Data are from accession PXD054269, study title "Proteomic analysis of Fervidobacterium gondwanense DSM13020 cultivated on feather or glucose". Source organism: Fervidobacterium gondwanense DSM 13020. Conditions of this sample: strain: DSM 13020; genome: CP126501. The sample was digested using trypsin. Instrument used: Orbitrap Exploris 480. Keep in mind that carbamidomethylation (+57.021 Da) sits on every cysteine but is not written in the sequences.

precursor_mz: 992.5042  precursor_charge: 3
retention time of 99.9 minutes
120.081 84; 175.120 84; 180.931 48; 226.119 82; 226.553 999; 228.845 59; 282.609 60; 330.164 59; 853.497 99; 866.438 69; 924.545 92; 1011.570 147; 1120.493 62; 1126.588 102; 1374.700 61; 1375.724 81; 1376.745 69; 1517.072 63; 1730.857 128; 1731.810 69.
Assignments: y1 +R at 175.12; y7 at 853.50; y8 +A at 924.55; y9 +S at 1011.57; y10 +D at 1126.59; y12 +TF at 1374.70; y16 at 1730.86; b3 +DLT at 330.16; internal PGA at 226.12; imm(F) at 120.08
Candidate peptides:
#1 DLTNAGAGFITALPGAMTFDSAFSFAIIR: 0.90
Theoretical neutral mass: 2974.4899 Da; Intensity explained: 37%; Backbone bonds with an ion: 8 of 28; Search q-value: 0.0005; Species: Fervidobacterium gondwanense; Observed mass: 2974.491 Da; Order taken from the database: D1-T3, N4-L13, P14-M17, T18-F19, F23-I28